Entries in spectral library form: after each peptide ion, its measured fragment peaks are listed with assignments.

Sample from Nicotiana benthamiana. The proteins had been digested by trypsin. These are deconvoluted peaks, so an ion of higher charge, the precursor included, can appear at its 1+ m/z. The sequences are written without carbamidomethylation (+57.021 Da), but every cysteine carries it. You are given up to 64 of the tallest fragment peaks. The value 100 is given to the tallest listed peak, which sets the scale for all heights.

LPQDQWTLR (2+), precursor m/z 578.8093
mz:101.071 int:5 imm Q / mz:102.055 int:4 / mz:110.071 int:2 / mz:115.086 int:2 / mz:120.081 int:9 / mz:129.102 int:7 / mz:130.050 int:2 / mz:130.086 int:2 / mz:136.076 int:13 / mz:143.118 int:2
mz:147.113 int:5 / mz:159.091 int:4 imm W / mz:169.086 int:2 / mz:175.119 int:9 y1 / mz:181.097 int:5 / mz:183.149 int:7 a2 / mz:187.144 int:2 int. TL-CO / mz:197.128 int:2 int. TL-H2O / mz:198.123 int:2 int. PQ-CO / mz:199.180 int:30
mz:201.123 int:2 / mz:211.107 int:2 / mz:211.144 int:4 b2 / mz:215.139 int:2 int. TL / mz:226.118 int:7 int. PQ / mz:227.175 int:16 / mz:235.144 int:3 / mz:241.081 int:2 / mz:288.203 int:2 y2 / mz:324.101 int:2
mz:341.145 int:3 int. PQD / mz:356.069 int:2 / mz:356.192 int:2 / mz:473.741 int:2 y7^2+ / mz:502.298 int:8 / mz:513.259 int:2 y8-H2O^2+ / mz:560.329 int:2 / mz:561.315 int:2 / mz:575.329 int:8 y4 / mz:615.382 int:59
mz:621.314 int:2 / mz:633.372 int:3 / mz:677.319 int:3 / mz:703.388 int:9 y5 / mz:718.386 int:3 / mz:728.466 int:17 / mz:756.411 int:2 / mz:762.413 int:4 / mz:777.494 int:5 / mz:782.387 int:4
mz:791.419 int:2 / mz:818.414 int:22 y6 / mz:833.451 int:13 / mz:841.551 int:12 / mz:844.400 int:2 / mz:893.525 int:2 / mz:928.463 int:5 y7-H2O / mz:929.442 int:4 y7-NH3 / mz:946.473 int:26 y7 / mz:958.491 int:2
mz:993.481 int:3 / mz:1026.500 int:13 y8-NH3 / mz:1043.526 int:100 y8 / mz:1375.693 int:2
Match probability: 0.99

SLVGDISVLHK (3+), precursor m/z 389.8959
mz:101.060 int:8 / mz:109.065 int:11 / mz:110.071 int:9 imm H / mz:111.044 int:14 / mz:111.080 int:7 / mz:113.060 int:10 / mz:115.075 int:9 / mz:120.081 int:15 / mz:123.080 int:11 / mz:125.060 int:6
mz:127.075 int:4 / mz:128.107 int:9 / mz:129.102 int:10 y1-H2O / mz:130.086 int:4 y1-NH3 / mz:136.076 int:9 / mz:139.075 int:8 / mz:141.091 int:5 / mz:147.113 int:13 y1 / mz:151.075 int:6 / mz:153.091 int:7
mz:155.070 int:6 / mz:157.097 int:7 int. VG / mz:159.092 int:4 / mz:165.091 int:5 / mz:167.070 int:4 / mz:167.107 int:6 / mz:169.086 int:48 / mz:173.128 int:100 a2 / mz:175.087 int:4 / mz:175.119 int:9
mz:183.102 int:4 / mz:185.081 int:6 / mz:195.101 int:6 / mz:201.123 int:31 b2 / mz:204.134 int:4 / mz:209.117 int:8 / mz:211.097 int:6 / mz:227.128 int:7 / mz:249.161 int:7 / mz:266.159 int:9 y2-H2O
mz:272.124 int:16 int. VGD / mz:284.172 int:16 y2 / mz:295.154 int:9 / mz:309.169 int:5 / mz:313.164 int:5 / mz:319.153 int:5 / mz:337.165 int:15 / mz:355.139 int:5 / mz:355.175 int:28 / mz:372.147 int:5
mz:372.229 int:10 / mz:373.187 int:6 / mz:397.256 int:10 y3 / mz:444.282 int:5 / mz:468.330 int:9 / mz:485.313 int:7 / mz:496.323 int:6 y4 / mz:531.303 int:4 / mz:583.356 int:35 y5 / mz:681.372 int:6
mz:696.442 int:16 y6 / mz:811.467 int:14 y7 / mz:868.488 int:45 y8 / mz:967.558 int:10 y9
Match probability: 0.99